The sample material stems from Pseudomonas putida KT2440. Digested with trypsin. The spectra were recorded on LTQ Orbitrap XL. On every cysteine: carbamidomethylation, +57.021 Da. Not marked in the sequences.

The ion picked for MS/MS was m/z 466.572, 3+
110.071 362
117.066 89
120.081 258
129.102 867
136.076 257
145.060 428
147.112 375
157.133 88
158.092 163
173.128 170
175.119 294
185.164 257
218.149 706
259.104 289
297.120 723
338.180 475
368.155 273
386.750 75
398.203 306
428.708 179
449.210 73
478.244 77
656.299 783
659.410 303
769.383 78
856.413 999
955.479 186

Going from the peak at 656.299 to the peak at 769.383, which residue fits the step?
The gap comes to 113.084. The residue that fits is leucine or isoleucine (L/I), residue mass 113.084.

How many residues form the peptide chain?
The peptide is 14 residues long.

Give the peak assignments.
110.07 imm. H; 117.07 a2; 129.10 y1-H2O; 145.06 b2; 147.11 y1; 218.15 y2; 259.10 b3; 428.71 y8 2+; 478.24 y9 2+; 656.30 y6; 769.38 y7; 856.41 y8; 955.48 y9

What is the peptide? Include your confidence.
SGNALVSLGEHDAK
Chance of being right: 0.99
Next best: n/a

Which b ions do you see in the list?
b2 and b3.